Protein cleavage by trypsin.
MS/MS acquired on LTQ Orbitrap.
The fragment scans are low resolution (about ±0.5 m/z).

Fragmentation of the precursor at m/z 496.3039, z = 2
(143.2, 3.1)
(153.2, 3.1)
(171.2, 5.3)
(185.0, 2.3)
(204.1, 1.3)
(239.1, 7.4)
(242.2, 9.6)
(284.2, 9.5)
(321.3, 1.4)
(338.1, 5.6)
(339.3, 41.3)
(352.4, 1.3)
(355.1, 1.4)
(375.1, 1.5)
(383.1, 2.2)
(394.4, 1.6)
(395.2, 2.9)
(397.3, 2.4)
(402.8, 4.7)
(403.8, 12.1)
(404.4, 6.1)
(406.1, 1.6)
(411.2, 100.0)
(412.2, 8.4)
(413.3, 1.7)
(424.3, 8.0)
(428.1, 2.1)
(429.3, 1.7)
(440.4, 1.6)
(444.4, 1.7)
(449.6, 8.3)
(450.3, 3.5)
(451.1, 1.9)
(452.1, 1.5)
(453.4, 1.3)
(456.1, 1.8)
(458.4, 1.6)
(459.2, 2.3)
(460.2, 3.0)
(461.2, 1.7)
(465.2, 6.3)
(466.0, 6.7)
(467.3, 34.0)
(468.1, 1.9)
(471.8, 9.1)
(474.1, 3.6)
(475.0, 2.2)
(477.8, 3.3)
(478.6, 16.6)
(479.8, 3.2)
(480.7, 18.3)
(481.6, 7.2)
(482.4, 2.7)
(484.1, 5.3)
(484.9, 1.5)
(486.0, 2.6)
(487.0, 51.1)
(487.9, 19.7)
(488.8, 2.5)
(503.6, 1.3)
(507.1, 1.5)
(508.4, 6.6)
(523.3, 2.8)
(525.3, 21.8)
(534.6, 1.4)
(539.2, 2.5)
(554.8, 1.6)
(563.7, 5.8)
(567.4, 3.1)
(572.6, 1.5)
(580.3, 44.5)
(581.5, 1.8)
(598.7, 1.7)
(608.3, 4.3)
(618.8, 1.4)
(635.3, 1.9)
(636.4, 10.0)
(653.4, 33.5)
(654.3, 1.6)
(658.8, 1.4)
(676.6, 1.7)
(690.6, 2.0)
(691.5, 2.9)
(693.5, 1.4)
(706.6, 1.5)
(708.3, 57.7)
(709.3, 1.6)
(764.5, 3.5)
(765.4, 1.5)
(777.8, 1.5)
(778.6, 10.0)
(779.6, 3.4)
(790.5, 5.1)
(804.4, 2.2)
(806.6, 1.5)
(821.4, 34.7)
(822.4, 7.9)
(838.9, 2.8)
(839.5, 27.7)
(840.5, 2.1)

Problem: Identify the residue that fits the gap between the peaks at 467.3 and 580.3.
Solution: Delta = 113.0; match: leucine or isoleucine (L/I) (residue mass 113.1).

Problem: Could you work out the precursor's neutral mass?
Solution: Result 990.593 Da; calc: (m/z − 1.00728) × 2.

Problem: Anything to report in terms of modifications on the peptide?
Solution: Yes, the peptide has a heavy SILAC label on K8.

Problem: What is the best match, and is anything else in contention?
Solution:
1. GLLQLQWK(+6) | 99%

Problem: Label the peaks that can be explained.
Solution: a2+ (143.2), b2+ (171.2), b3+ (284.2), y2+ (339.3), b4-NH3+ (395.2), y6++ (411.2), y3-NH3+ (450.3), y3+ (467.3), precursor-H2O++ (487.0), b5-NH3+ (508.4), b5+ (525.3), y4+ (580.3), y4+ isotope (581.5), b6-NH3+ (636.4), b6+ (653.4), b6+ isotope (654.3), y5+ (708.3), y5+ isotope (709.3), y6-NH3+ (804.4), y6+ (821.4), b7+ (839.5), b7+ isotope (840.5)

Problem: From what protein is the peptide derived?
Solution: Mitochondrial import receptor subunit TOM70 (Tomm70, Q9CZW5), residues 520 to 527; it is shared, with other genes numbering 1.